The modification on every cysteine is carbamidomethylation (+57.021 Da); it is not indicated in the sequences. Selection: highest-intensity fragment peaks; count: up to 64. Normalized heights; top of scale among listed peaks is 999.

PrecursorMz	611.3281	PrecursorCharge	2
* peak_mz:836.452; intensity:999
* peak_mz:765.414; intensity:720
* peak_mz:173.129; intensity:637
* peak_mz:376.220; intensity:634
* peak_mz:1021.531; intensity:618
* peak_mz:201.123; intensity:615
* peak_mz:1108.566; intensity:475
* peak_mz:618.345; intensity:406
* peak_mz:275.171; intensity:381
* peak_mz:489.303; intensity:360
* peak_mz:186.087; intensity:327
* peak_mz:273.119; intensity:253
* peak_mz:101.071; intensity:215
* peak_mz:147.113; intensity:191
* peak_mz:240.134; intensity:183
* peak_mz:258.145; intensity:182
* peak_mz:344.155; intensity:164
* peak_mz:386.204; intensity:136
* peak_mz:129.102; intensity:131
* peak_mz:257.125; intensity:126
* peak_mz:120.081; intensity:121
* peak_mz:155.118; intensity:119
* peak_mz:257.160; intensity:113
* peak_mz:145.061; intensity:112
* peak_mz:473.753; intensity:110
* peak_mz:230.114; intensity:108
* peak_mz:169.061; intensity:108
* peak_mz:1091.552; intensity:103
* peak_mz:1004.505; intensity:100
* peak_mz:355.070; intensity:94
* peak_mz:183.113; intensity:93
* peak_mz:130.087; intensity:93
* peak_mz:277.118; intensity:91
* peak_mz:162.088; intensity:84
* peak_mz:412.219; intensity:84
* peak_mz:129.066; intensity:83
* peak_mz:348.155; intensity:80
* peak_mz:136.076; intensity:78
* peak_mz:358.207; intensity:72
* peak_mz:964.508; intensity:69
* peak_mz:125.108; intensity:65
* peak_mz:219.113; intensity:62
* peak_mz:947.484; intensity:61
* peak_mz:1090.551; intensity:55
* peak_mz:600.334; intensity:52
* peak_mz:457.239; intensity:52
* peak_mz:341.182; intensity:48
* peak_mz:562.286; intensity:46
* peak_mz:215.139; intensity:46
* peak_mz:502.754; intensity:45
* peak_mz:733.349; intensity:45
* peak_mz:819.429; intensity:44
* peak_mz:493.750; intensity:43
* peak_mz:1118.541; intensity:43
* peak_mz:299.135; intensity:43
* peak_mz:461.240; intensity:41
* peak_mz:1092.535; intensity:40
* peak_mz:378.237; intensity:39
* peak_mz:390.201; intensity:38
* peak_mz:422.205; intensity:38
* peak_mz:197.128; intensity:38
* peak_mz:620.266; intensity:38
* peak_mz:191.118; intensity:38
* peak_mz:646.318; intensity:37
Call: LSGQAFEITQK (near certain, 99%)
Formula: C54H88N14O18
Calculated monoisotopic mass: 1220.6401 Da
Share of listed intensity explained: 89%
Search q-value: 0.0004
Organism: Burkholderia thailandensis
Peak assignments:
* peak_mz:836.452; intensity:999; label:y7
* peak_mz:765.414; intensity:720; label:y6
* peak_mz:173.129; intensity:637; label:a2
* peak_mz:376.220; intensity:634; label:y3
* peak_mz:1021.531; intensity:618; label:y9
* peak_mz:201.123; intensity:615; label:b2
* peak_mz:1108.566; intensity:475; label:y10
* peak_mz:618.345; intensity:406; label:y5
* peak_mz:275.171; intensity:381; label:y2
* peak_mz:489.303; intensity:360; label:y4
* peak_mz:186.087; intensity:327; label:GQ internal
* peak_mz:273.119; intensity:253; label:SGQ internal
* peak_mz:101.071; intensity:215; label:imm(Q)
* peak_mz:147.113; intensity:191; label:y1
* peak_mz:240.134; intensity:183; label:b3-H2O
* peak_mz:258.145; intensity:182; label:b3
* peak_mz:344.155; intensity:164; label:SGQA internal
* peak_mz:386.204; intensity:136; label:b4
* peak_mz:129.102; intensity:131; label:y1-H2O
* peak_mz:257.125; intensity:126; label:GQA internal
* peak_mz:120.081; intensity:121; label:imm(F)
* peak_mz:155.118; intensity:119; label:?
* peak_mz:257.160; intensity:113; label:y2-H2O
* peak_mz:145.061; intensity:112; label:SG internal
* peak_mz:473.753; intensity:110; label:y8-H2O(2+)
* peak_mz:230.114; intensity:108; label:TQ internal
* peak_mz:169.061; intensity:108; label:?
* peak_mz:1091.552; intensity:103; label:?
* peak_mz:1004.505; intensity:100; label:y9-NH3
* peak_mz:355.070; intensity:94; label:?
* peak_mz:183.113; intensity:93; label:b2-H2O
* peak_mz:130.087; intensity:93; label:y1-NH3
* peak_mz:277.118; intensity:91; label:FE internal
* peak_mz:162.088; intensity:84; label:?
* peak_mz:412.219; intensity:84; label:?
* peak_mz:129.066; intensity:83; label:?
* peak_mz:348.155; intensity:80; label:AFE internal
* peak_mz:136.076; intensity:78; label:?
* peak_mz:358.207; intensity:72; label:y3-H2O
* peak_mz:964.508; intensity:69; label:y8
* peak_mz:125.108; intensity:65; label:?
* peak_mz:219.113; intensity:62; label:AF internal
* peak_mz:947.484; intensity:61; label:b9
* peak_mz:1090.551; intensity:55; label:y10-H2O
* peak_mz:600.334; intensity:52; label:y5-H2O
* peak_mz:457.239; intensity:52; label:b5
* peak_mz:341.182; intensity:48; label:?
* peak_mz:562.286; intensity:46; label:?
* peak_mz:215.139; intensity:46; label:IT internal
* peak_mz:502.754; intensity:45; label:y9-NH3(2+)
* peak_mz:733.349; intensity:45; label:b7
* peak_mz:819.429; intensity:44; label:y7-NH3
* peak_mz:493.750; intensity:43; label:?
* peak_mz:1118.541; intensity:43; label:?
* peak_mz:299.135; intensity:43; label:?
* peak_mz:461.240; intensity:41; label:AFEI internal
* peak_mz:1092.535; intensity:40; label:?
* peak_mz:378.237; intensity:39; label:?
* peak_mz:390.201; intensity:38; label:FEI internal
* peak_mz:422.205; intensity:38; label:?
* peak_mz:197.128; intensity:38; label:IT-H2O internal
* peak_mz:620.266; intensity:38; label:?
* peak_mz:191.118; intensity:38; label:AF-CO internal
* peak_mz:646.318; intensity:37; label:?

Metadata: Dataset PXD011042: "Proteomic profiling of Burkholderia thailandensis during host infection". Species in the dataset: Homo sapiens and Burkholderia thailandensis. Recorded for this sample: extract: total lysate (input); fraction: gel band 10. The digest was prepared with trypsin. The mass spectrometer was Q Exactive.